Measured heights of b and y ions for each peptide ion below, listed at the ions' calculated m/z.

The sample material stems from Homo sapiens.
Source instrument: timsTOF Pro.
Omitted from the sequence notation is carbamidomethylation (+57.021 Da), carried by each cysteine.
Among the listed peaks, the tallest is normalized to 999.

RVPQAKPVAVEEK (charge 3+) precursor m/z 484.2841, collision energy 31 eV
Ion at 256.177, int. 258 [b2] | Ion at 276.155, int. 376 [y2] | Ion at 353.230, int. 136 [b3]
Ion at 386.216, int. 136 [y7++] | Ion at 389.240, int. 225 [b7++] | Ion at 405.198, int. 512 [y3]
Ion at 438.774, int. 269 [b8++] | Ion at 450.263, int. 284 [y8++] | Ion at 474.293, int. 181 [b9++]
Ion at 481.288, int. 999 [b4] | Ion at 504.266, int. 210 [y4] | Ion at 552.325, int. 634 [b5]
Ion at 575.304, int. 829 [y5] | Ion at 598.338, int. 37 [y11++] | Ion at 674.372, int. 369 [y6]
Ion at 680.420, int. 413 [b6] | Ion at 771.425, int. 442 [y7] | Ion at 899.520, int. 188 [y8]
Ion at 947.578, int. 155 [b9] | Ion at 970.557, int. 254 [y9] | Ion at 1046.647, int. 81 [b10]

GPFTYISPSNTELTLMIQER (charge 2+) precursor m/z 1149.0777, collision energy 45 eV
Ion at 304.162, int. 999 [y2] | Ion at 403.198, int. 166 [b4] | Ion at 432.220, int. 679 [y3]
Ion at 545.304, int. 141 [y4] | Ion at 566.261, int. 538 [b5] | Ion at 676.345, int. 602 [y5]
Ion at 679.345, int. 743 [b6] | Ion at 766.377, int. 973 [b7] | Ion at 789.429, int. 628 [y6]
Ion at 863.430, int. 487 [b8] | Ion at 890.476, int. 154 [y7] | Ion at 1003.560, int. 128 [y8]
Ion at 1233.651, int. 141 [y10] | Ion at 1407.679, int. 154 [b13] | Ion at 1531.778, int. 154 [y13]
Ion at 1618.811, int. 128 [y14]

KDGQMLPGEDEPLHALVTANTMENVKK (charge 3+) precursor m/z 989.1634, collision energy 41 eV
Ion at 275.208, int. 493 [y2] | Ion at 560.250, int. 519 [b5] | Ion at 673.334, int. 613 [b6]
Ion at 774.362, int. 653 [b14++] | Ion at 809.880, int. 306 [b15++] | Ion at 866.422, int. 599 [b16++]
Ion at 915.956, int. 719 [b17++] | Ion at 963.493, int. 493 [y8] | Ion at 966.480, int. 839 [b18++]
Ion at 1001.999, int. 146 [b19++] | Ion at 1005.520, int. 999 [y18++] | Ion at 1034.530, int. 373 [y9]
Ion at 1071.478, int. 280 [b10] | Ion at 1109.544, int. 146 [b21++] | Ion at 1135.578, int. 293 [y10]
Ion at 1147.078, int. 280 [y21++] | Ion at 1269.141, int. 573 [y23++] | Ion at 1346.141, int. 133 [b25++]
Ion at 1418.767, int. 133 [y13] | Ion at 1419.194, int. 440 [y26++]

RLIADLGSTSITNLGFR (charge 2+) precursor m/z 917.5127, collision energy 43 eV
Ion at 454.314, int. 312 [b4] | Ion at 569.341, int. 999 [b5] | Ion at 606.336, int. 211 [y5]
Ion at 707.383, int. 187 [y6] | Ion at 820.468, int. 86 [y7] | Ion at 1095.579, int. 172 [y10]
Ion at 1152.601, int. 78 [y11] | Ion at 1265.685, int. 336 [y12] | Ion at 1342.733, int. 312 [b13]

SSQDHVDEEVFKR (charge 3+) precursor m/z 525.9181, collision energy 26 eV
Ion at 225.645, int. 671 [y3++] | Ion at 303.214, int. 357 [y2] | Ion at 339.700, int. 197 [y5++]
Ion at 404.222, int. 197 [y6++] | Ion at 449.680, int. 160 [b8++] | Ion at 450.282, int. 999 [y3]
Ion at 511.269, int. 299 [y8++] | Ion at 549.351, int. 299 [y4] | Ion at 555.216, int. 182 [b5]
Ion at 579.799, int. 387 [y9++] | Ion at 637.270, int. 73 [b11++] | Ion at 637.312, int. 561 [y10++]
Ion at 654.284, int. 219 [b6] | Ion at 678.393, int. 182 [y5] | Ion at 701.341, int. 153 [y11++]
Ion at 744.857, int. 343 [y12++] | Ion at 769.311, int. 87 [b7] | Ion at 807.436, int. 387 [y6]
Ion at 898.354, int. 168 [b8] | Ion at 922.463, int. 503 [y7] | Ion at 1021.531, int. 190 [y8]
Ion at 1027.396, int. 153 [b9]

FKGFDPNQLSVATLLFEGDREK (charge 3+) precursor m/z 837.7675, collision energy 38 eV
Ion at 276.171, int. 536 [b2] | Ion at 333.192, int. 185 [b3] | Ion at 432.257, int. 225 [y3]
Ion at 440.712, int. 265 [y7++] | Ion at 467.725, int. 172 [b8++] | Ion at 480.261, int. 609 [b4]
Ion at 497.254, int. 450 [y8++] | Ion at 524.267, int. 562 [b9++] | Ion at 547.283, int. 146 [y4]
Ion at 553.796, int. 357 [y9++] | Ion at 567.783, int. 880 [b10++] | Ion at 595.287, int. 999 [b5]
Ion at 604.305, int. 509 [y5] | Ion at 604.320, int. 73 [y10++] | Ion at 617.317, int. 73 [b11++]
Ion at 639.838, int. 582 [y11++] | Ion at 689.372, int. 258 [y12++] | Ion at 692.340, int. 172 [b6]
Ion at 703.359, int. 179 [b13++] | Ion at 732.888, int. 457 [y13++] | Ion at 733.348, int. 390 [y6]
Ion at 759.901, int. 245 [b14++] | Ion at 789.430, int. 66 [y14++] | Ion at 806.383, int. 258 [b7]
Ion at 816.443, int. 311 [b15++] | Ion at 853.460, int. 331 [y15++] | Ion at 880.416, int. 615 [y7]
Ion at 889.977, int. 66 [b16++] | Ion at 934.442, int. 390 [b8] | Ion at 959.007, int. 437 [y17++]
Ion at 993.500, int. 688 [y8] | Ion at 1016.521, int. 370 [y18++] | Ion at 1047.526, int. 146 [b9]
Ion at 1090.055, int. 423 [y19++] | Ion at 1106.584, int. 318 [y9] | Ion at 1118.566, int. 66 [y20++]
Ion at 1118.573, int. 417 [b20++] | Ion at 1134.558, int. 258 [b10] | Ion at 1182.613, int. 66 [y21++]
Ion at 1207.632, int. 304 [y10] | Ion at 1278.669, int. 258 [y11] | Ion at 1464.769, int. 86 [y13]

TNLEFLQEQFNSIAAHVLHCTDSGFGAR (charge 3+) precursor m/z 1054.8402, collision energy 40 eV
Ion at 216.098, int. 516 [b2] | Ion at 329.182, int. 87 [b3] | Ion at 458.225, int. 491 [b4]
Ion at 507.267, int. 206 [y5] | Ion at 554.235, int. 801 [y10++] | Ion at 594.299, int. 396 [y6]
Ion at 605.293, int. 396 [b5] | Ion at 718.377, int. 325 [b6] | Ion at 728.841, int. 476 [y13++]
Ion at 799.878, int. 325 [y15++] | Ion at 810.374, int. 516 [y8] | Ion at 846.436, int. 460 [b7]
Ion at 899.936, int. 412 [y17++] | Ion at 922.452, int. 190 [b16++] | Ion at 956.958, int. 325 [y18++]
Ion at 970.405, int. 166 [y9] | Ion at 971.987, int. 222 [b17++] | Ion at 975.478, int. 412 [b8]
Ion at 1030.492, int. 214 [y19++] | Ion at 1094.521, int. 262 [y20++] | Ion at 1103.537, int. 254 [b9]
Ion at 1159.043, int. 87 [y21++] | Ion at 1223.072, int. 999 [y22++] | Ion at 1279.614, int. 325 [y23++]
Ion at 1353.148, int. 389 [y24++] | Ion at 1417.669, int. 79 [y25++]

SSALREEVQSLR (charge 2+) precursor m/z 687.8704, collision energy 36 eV
Ion at 246.108, int. 386 [b3] | Ion at 375.235, int. 473 [y3] | Ion at 503.294, int. 701 [y4]
Ion at 515.294, int. 491 [b5] | Ion at 602.362, int. 946 [y5] | Ion at 644.336, int. 964 [b6]
Ion at 731.405, int. 999 [y6] | Ion at 773.379, int. 771 [b7] | Ion at 860.447, int. 806 [y7]
Ion at 872.447, int. 526 [b8] | Ion at 1000.506, int. 543 [b9] | Ion at 1016.548, int. 368 [y8]
Ion at 1200.622, int. 508 [b11]